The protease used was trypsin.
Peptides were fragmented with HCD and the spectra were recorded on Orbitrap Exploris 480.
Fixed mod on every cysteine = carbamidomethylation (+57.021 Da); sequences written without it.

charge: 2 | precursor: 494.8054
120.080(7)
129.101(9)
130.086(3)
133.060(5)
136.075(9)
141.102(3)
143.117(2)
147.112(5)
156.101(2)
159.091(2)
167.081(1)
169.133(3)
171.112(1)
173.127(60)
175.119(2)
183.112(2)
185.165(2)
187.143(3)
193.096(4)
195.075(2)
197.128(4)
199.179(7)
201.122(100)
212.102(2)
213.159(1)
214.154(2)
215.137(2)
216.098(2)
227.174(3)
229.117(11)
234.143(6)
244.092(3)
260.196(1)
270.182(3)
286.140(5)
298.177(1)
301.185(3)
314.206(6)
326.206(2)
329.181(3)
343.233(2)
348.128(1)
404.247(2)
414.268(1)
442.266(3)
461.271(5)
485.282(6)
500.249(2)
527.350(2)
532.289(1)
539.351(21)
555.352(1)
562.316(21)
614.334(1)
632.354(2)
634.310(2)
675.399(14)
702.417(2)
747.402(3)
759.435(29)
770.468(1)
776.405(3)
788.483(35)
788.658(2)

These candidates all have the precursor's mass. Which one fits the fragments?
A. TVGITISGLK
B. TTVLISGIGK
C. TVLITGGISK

Final answer: C, TVLITGGISK.

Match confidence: secure, 99%
Ion assignments:
ion	m/z
y1	147.112
y2	234.143
y4	404.247
y5	461.271
y6	562.316
y7	675.399
y8	788.483
b2	201.122
b3	314.206
y1-H2O	129.101
y1-NH3	130.086
y8-H2O	770.468
b2-H2O	183.112
a2	173.127
internal GI-CO	143.117
internal GI	171.112
internal VL-CO	185.165
internal IT-CO	187.143
internal IT-H2O	197.128
internal LI-CO	199.179
internal VL	213.159
internal IT	215.137
internal TGG	216.098
internal LI	227.174
internal ITGG	329.181